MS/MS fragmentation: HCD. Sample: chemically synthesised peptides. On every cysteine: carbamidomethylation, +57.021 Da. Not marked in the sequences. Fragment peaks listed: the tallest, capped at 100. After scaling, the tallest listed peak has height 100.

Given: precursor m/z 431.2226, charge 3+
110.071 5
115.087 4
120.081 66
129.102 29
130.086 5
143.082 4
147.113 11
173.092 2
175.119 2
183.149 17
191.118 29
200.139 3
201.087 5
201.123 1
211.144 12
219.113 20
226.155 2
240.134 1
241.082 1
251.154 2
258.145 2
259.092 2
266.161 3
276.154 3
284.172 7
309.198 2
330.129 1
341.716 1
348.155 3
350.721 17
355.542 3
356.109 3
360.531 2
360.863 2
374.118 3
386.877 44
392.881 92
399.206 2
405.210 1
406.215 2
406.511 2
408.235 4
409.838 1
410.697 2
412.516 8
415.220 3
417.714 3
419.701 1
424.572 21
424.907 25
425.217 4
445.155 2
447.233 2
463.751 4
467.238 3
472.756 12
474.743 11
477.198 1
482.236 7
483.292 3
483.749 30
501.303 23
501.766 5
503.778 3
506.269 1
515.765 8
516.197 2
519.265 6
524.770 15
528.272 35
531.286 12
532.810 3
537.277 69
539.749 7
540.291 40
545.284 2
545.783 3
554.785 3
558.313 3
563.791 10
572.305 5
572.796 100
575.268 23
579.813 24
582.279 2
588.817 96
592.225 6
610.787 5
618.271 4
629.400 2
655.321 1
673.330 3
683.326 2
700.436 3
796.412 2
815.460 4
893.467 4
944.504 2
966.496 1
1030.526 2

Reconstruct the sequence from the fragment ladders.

From precursor m/z 431.2226 and charge 3+, the neutral mass comes to 1290.646 Da.

y series | from C-terminus | start H2O + H+ (19.018):
y1 147.113: +128.095 = K
y2 276.154: +129.041 = E
y4 501.303: +225.149 = a gap that fits K + P (order open)
y5 629.400: +128.097 = K
y6 700.436: +71.036 = A
y7 815.460: +115.024 = D
y8 944.504: +129.044 = E
Gap from the last y ion to MH+: 347.15 = a gap of unknown composition

From a start of one proton (1.007), the b ions read from the N-terminal end:
b2 219.113: +218.106 = a gap that fits A + F (order open)
b3 348.155: +129.042 = E
b4 477.198: +129.043 = E
b5 592.225: +115.027 = D

Putting the steps together: [218.106]EEDAK[225.149]EK. This is not a full sequence.

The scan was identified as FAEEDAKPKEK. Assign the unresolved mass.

Gap 218.106 -> FA (218.106)
Gap 225.149 -> PK (225.148)
The whole peptide comes to 1290.646 Da, against 1290.646 measured.

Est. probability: 99%
Annotated peaks: 120.08 -> immonium F, 129.10 -> y1-H2O, 130.09 -> y1-NH3, 147.11 -> y1, 191.12 -> a2, 219.11 -> b2, 251.15 -> y4^2, 258.15 -> y2-H2O, 276.15 -> y2, 330.13 -> int(AEE), 341.72 -> y6-H2O^2, 348.16 -> b3, 350.72 -> y6^2, 356.11 -> int(EED-H2O), 374.12 -> int(EED), 408.24 -> y7^2, 425.22 -> p-H2O^3, 445.16 -> int(AEED), 463.75 -> y8-H2O^2, 472.76 -> y8^2, 477.20 -> b4, 483.29 -> y4-H2O, 501.30 -> y4, 528.27 -> y9-H2O^2, 537.28 -> y9^2, 563.79 -> y10-H2O^2, 572.80 -> y10^2, 592.23 -> b5, 629.40 -> y5, 700.44 -> y6, 815.46 -> y7, 944.50 -> y8